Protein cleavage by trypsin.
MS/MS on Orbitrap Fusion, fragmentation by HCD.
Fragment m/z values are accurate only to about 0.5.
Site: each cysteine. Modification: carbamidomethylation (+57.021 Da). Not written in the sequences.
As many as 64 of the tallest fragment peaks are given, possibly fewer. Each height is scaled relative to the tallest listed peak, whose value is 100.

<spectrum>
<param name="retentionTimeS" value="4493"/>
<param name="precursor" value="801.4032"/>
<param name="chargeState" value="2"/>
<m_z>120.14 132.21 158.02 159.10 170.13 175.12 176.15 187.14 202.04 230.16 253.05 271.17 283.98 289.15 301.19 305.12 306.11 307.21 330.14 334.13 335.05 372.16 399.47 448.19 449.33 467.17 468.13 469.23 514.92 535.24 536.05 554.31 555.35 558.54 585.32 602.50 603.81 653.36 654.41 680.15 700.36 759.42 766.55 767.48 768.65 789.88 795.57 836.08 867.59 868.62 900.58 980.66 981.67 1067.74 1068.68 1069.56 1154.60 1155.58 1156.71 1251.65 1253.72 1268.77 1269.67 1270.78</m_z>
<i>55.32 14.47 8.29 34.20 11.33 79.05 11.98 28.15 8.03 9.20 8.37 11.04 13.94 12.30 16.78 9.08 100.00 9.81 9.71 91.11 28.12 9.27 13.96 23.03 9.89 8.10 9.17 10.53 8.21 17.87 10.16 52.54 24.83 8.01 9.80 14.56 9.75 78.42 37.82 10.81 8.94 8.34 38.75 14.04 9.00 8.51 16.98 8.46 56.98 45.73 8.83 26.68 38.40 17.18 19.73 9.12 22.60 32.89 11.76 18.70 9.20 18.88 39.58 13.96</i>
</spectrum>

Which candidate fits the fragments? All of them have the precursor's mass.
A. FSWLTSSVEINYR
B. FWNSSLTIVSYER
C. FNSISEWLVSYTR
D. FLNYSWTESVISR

Best fit: B

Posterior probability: 0.99
Peaks accounted for: [(306.11, "a2"), (334.13, "b2"), (175.12, "y1"), (653.36, "y5"), (867.59, "y7"), (554.31, "y4"), (766.55, "y6"), (654.41, "y5 13C"), (159.10, "imm(W)"), (980.66, "y8"), (555.35, "y4 13C"), (448.19, "b3"), (1154.60, "y10"), (1268.77, "y11"), (1251.65, "y11-NH3"), (535.24, "b4"), (1067.74, "y9"), (767.48, "y6 13C"), (467.17, "y3")]